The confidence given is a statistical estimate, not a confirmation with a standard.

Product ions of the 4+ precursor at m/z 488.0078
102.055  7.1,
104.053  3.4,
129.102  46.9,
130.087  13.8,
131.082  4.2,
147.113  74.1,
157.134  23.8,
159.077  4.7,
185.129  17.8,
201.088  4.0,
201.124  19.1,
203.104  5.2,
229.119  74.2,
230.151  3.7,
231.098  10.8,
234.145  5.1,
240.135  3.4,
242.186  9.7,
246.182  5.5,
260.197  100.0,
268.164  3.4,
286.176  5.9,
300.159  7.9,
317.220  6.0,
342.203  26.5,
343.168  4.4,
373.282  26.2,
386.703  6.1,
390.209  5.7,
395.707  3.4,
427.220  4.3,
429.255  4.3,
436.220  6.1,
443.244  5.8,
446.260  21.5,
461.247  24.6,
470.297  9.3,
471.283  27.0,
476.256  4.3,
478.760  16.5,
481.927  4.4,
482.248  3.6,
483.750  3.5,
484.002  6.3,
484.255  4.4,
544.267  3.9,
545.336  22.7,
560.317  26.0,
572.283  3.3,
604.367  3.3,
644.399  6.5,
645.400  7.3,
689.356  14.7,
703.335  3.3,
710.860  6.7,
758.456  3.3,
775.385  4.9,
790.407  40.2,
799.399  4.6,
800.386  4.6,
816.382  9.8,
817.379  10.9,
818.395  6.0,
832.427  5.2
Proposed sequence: KSALENGDKAEMAEKISK
Match confidence: 90%
Modifications: none
Formula: C81H141N23O30S
Calculated monoisotopic mass: 1947.9935 Da
Error: +4.4 ppm
Intensity explained: 21%
Protein: CRM domain-containing protein (MMP0155, Q6M0W3)
Position in protein: 58-75
Taxon: Methanococcus maripaludis
Order taken from the database: K1-L4, N6-E11, M12-A13, E14-I16
Explained peaks: 102.06 Imm-E | 104.05 Imm-M | 129.10 y1-18 | 130.09 y1-17 | 147.11 y1 | 234.15 y2 | 483.75 prec-17^4 | 484.00 prec-17^4 M+1 | 484.26 prec-17^4 M+2 | 572.28 b11^2 | 604.37 y5 | 710.86 y13^2 | 775.39 y14^2
Probable co-eluting peptide: ALTEVAQSR/2 at m/z 487.77, with 185.13 b2 | 286.18 b3 | 390.21 y3 | 461.25 y4 | 560.32 y5 | 689.36 y6 | 790.41 y7

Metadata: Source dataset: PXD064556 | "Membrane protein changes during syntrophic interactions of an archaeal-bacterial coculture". The study covers Nitratidesulfovibrio vulgaris str. Hildenborough and Methanococcus maripaludis S2. Stationary-phase cells pelleted, washed, sonicated in Tris; 100 µg protein reduced, alkylated and trypsin-digested by protein aggregation capture; peptides analysed by EASY nanoLC1000 with Orbitrap Exploris 480 MS/MS, label-free. Digestion of the proteins employed trypsin. The measurements used Orbitrap Exploris 480 as the mass spectrometer and HCD for fragmentation.